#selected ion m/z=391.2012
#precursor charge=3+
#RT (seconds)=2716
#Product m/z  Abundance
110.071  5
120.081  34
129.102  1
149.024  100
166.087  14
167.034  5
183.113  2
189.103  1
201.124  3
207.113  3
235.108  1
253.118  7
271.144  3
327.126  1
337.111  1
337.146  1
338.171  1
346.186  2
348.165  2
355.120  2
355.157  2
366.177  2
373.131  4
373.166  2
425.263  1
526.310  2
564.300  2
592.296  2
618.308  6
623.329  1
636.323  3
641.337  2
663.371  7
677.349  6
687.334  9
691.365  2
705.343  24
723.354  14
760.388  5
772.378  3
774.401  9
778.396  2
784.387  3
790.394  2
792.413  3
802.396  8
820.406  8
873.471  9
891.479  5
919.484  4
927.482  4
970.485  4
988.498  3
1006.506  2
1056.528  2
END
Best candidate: EVHNRSPVSF (confident)
Modifications: none
Calculated monoisotopic mass: 1170.5782 Da
Precursor error: +3.1 ppm
Matched intensity: 42%
Protein's organism: Homo sapiens
Neutral mass: 1170.582 Da
Peaks accounted for:
| m/z | ion |
|---|---|
| 110.07 | imm H |
| 120.08 | imm F |
| 166.09 | y1 |
| 201.12 | a2 |
| 235.11 | y2-H2O |
| 253.12 | y2 |
| 348.17 | b3-H2O |
| 366.18 | b3 |
| 618.31 | b5-H2O |
| 636.32 | b5 |
| 705.34 | b6-H2O |
| 723.35 | b6 |
| 792.41 | a7 |
| 802.40 | b7-H2O |
| 820.41 | b7 |
| 891.48 | a8 |
| 919.48 | b8 |
| 988.50 | b9-H2O |
| 1006.51 | b9 |

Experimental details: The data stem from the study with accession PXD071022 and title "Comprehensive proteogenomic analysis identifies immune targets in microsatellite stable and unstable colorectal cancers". Source organism: Homo sapiens. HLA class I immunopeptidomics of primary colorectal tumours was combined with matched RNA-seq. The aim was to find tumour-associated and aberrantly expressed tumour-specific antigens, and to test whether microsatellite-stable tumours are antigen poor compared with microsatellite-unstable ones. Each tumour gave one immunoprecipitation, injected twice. The peptides went into the measurement without being digested by a protease. Which instrument? Orbitrap Ascend.